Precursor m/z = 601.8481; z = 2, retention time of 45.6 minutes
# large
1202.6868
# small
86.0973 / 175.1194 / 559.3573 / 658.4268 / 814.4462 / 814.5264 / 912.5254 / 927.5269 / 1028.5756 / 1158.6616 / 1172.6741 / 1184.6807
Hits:
1. SSVDRVGLITR, good, 90%
Modified residues: none | Formula: C50H91N17O17 | Theoretical neutral mass: 1201.6779 Da | Intensity explained: 95% | Cleavages seen: 6 of 10 | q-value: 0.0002 | Protein: Nitric oxide synthase-interacting protein (NOSIP, Q9Y314) | Residues: 207-217 | Taxon: Homo sapiens | Order not shown by the fragments: S1-D4, G7-L8
Annotation:
86.0973 imm L/I
175.1194 y1
559.3573 y5
658.4268 y6
814.4462 b8
814.5264 y7
912.5254 y8-NH3
927.5269 b9
1028.5756 b10
1202.6868 parent

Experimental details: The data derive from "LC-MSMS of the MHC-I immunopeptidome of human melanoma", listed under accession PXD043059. Organism: Homo sapiens. Sample conditions: extract: MHC class I immunoprecipitated peptides. The samples were not digested with a protease. The measurements were made on orbitrap.